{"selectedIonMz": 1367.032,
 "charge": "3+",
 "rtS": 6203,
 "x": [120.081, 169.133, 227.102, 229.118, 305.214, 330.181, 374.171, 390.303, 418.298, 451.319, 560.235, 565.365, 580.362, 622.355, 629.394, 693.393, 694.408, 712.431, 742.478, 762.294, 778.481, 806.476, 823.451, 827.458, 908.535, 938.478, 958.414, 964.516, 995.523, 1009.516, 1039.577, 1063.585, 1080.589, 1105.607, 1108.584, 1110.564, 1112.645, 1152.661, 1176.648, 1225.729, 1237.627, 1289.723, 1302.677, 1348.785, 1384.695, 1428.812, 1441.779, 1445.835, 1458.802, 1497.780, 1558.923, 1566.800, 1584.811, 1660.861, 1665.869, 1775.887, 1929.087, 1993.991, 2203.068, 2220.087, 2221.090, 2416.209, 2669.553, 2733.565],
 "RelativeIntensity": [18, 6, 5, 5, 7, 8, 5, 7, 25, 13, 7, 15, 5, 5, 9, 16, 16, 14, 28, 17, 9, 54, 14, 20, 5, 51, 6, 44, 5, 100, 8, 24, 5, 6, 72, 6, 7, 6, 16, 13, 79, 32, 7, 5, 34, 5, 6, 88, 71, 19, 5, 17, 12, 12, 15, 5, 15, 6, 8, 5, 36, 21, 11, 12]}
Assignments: y1 451.319, y3 712.431, y4 827.458, y5 964.516, y6 1063.585, y10 1458.802, y12 1660.861, y13 1775.887, y15 1993.991, y17 2220.087, y19 2416.209, b1 418.298, b2 565.365, b3 694.408, b4 823.451, b5 938.478, b6 1009.516, b7 1108.584, b8 1237.627, b9 1384.695, b10 1497.780, b11 1584.811, y10-NH3 1441.779, y17-NH3 2203.068, b11-H2O 1566.800, b12-H2O 1665.869, a1 390.303, a7 1080.589, PE internal 227.102, VE internal 229.118, PEF internal 374.171, PEFAD internal 560.235, F immonium 120.081, intact tag 305.214
Proposed peptide: (+304.21)-IFEEDAVEFISVPVPEFADSDPANIVHDFNK(+304.21)
Confidence in the match: confident
Modified residues: a TMTpro tag on the N-terminus and a TMTpro tag on K31 | Elemental formula: C176[13C]14H282N38[15N]4O58 | Monoisotopic mass: 4098.0759 Da | Source protein: Integral membrane protein 2B (Itm2b, Q5XIE8) | Location: 121-151 | Organism: Rattus norvegicus | Stretches of unproven order: P13-V14, P15-E16, F17-A18, S20-D21, P22-I25, F29-N30

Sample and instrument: The sample was prepared from Rattus norvegicus. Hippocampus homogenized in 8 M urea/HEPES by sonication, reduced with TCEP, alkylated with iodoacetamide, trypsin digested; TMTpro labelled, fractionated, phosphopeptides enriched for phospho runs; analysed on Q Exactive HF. Experimental condition: material: hippocampus; time: aged (70 weeks old at start); tmt mix: ethanol gavage and water gavage rats; fraction: 21. Cleavage enzyme: trypsin. Instrument for these spectra: Q Exactive HF.